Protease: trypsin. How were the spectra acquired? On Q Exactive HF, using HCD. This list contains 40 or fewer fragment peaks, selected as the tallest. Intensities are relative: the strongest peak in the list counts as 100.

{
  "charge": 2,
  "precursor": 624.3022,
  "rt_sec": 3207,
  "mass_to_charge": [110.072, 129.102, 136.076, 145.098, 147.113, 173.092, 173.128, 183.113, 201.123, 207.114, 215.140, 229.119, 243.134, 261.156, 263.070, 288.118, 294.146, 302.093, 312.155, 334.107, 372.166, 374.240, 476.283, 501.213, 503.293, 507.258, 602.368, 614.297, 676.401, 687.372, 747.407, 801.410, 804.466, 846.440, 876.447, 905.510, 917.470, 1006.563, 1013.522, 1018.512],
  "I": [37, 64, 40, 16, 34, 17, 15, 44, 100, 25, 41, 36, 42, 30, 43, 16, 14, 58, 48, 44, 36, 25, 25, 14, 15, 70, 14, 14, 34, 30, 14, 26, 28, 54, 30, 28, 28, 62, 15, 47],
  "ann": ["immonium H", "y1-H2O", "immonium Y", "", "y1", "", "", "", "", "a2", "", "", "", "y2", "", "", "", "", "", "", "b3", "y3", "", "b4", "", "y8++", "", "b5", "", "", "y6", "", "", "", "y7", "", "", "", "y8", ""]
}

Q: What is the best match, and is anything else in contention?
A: AYHELMELNK (prob. 90%)

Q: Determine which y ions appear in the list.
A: y1, y2, y3, y6, y7 and y8.

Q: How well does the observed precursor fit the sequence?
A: The calculated m/z is 624.3081, so the error is -9.4 ppm.

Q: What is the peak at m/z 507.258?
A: The ion observed at m/z 507.258 is y8++. It represents the last 8 residues (HELMELNK), charge 2+.

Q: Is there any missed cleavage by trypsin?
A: Count: 0.